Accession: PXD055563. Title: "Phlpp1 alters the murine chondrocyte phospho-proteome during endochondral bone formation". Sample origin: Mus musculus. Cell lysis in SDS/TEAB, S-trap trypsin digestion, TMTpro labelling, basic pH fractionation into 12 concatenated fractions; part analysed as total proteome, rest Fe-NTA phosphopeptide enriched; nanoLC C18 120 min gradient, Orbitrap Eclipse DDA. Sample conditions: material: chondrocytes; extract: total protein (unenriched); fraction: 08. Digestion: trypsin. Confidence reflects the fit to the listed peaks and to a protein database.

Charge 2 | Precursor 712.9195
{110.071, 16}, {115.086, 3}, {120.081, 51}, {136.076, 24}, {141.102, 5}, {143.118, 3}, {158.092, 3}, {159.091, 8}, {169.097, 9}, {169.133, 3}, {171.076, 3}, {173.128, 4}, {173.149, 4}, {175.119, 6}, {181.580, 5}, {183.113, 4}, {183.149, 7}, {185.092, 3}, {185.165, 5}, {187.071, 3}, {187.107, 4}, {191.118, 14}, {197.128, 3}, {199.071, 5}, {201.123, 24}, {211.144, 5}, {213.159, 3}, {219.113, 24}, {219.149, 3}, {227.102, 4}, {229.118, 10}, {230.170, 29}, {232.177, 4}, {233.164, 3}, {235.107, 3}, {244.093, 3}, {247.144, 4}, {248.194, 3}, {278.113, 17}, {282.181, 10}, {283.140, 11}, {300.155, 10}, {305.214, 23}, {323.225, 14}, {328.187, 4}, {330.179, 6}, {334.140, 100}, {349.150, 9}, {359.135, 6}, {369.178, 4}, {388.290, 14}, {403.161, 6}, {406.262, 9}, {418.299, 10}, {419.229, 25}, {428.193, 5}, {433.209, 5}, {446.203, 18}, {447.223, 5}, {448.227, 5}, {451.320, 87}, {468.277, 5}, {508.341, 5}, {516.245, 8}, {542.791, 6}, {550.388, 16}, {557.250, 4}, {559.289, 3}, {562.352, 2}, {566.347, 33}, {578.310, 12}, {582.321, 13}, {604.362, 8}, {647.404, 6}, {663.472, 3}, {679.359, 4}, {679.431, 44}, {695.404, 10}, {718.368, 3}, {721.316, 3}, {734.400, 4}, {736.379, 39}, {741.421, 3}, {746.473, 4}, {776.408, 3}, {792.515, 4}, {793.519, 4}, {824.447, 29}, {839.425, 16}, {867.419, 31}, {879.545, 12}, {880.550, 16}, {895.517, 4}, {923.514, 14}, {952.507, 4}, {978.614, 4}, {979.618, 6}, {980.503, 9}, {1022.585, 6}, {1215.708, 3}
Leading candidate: FADIVSILDK[TMTpro]
Match probability: 0.99
Competing matches: -
PTMs: a TMTpro tag on K10
Error: -0.2 ppm
Matched intensity: 40%
Backbone bonds with an ion: 8 of 9
Species: Mus musculus
Order taken from the database: F1-A2
Matched peaks: 120.081 imm. F, 191.118 a2, 219.113 b2, 300.155 int ADI, 305.214 cleaved tag, 328.187 int DIV, 334.140 b3, 419.229 a4, 447.223 b4, 451.320 y1, 566.347 y2, 679.431 y3, 792.515 y4, 793.519 y4 isotope, 879.545 y5, 978.614 y6